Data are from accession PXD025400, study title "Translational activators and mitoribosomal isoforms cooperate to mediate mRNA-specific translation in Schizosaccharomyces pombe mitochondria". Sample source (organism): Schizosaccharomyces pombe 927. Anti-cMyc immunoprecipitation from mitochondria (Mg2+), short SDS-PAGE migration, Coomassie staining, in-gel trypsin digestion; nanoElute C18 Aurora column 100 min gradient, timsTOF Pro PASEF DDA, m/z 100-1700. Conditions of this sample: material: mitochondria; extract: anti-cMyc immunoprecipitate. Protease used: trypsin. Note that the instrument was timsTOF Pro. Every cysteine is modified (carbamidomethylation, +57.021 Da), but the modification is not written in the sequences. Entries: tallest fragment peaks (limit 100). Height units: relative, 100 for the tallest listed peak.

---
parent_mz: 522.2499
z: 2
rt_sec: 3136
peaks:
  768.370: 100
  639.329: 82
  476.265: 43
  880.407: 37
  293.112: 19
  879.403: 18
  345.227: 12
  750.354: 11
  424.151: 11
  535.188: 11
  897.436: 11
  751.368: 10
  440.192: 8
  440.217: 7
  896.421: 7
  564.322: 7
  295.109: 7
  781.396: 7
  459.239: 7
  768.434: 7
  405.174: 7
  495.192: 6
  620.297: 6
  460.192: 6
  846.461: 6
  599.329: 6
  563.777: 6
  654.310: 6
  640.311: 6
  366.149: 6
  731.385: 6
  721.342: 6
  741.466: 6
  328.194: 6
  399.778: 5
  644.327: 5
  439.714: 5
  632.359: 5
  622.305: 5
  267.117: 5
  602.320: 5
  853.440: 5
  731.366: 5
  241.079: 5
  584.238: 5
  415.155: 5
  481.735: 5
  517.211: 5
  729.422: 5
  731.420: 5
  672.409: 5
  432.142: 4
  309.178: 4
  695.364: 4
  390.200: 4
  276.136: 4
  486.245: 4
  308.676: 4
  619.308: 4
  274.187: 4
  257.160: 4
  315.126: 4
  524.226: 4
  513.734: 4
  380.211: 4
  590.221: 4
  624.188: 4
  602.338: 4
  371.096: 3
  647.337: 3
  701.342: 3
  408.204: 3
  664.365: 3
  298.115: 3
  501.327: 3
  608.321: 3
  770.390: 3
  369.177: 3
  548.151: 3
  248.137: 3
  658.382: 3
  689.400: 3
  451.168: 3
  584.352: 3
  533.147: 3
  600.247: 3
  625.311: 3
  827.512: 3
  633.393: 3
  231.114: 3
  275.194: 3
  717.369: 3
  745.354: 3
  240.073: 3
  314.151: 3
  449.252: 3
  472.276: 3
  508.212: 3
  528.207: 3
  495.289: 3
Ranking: {"FQEYMAVR": "99%"}
Mods: none
Elemental formula: C47H70N12O13S
Error: -5.1 ppm
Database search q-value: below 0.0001
From protein: Uncharacterized protein SPBC1E8.03c (SPBC1E8.03c, O42968)
Species: Schizosaccharomyces pombe
Marked peaks: {"248.137": "a2", "257.160": "y2-NH3", "267.117": "internal YM-CO", "274.187": "y2", "276.136": "b2", "293.112": "internal EY", "295.109": "internal YM", "328.194": "y3-NH3", "345.227": "y3", "366.149": "internal YMA", "405.174": "b3", "424.151": "internal EYM", "439.714": "y7-H2O^2+", "459.239": "y4-NH3", "476.265": "y4", "495.192": "internal EYMA", "513.734": "precursor-NH3^2+", "622.305": "y5-NH3", "639.329": "y5", "750.354": "y6-H2O", "768.370": "y6", "879.403": "y7-NH3", "896.421": "y7"}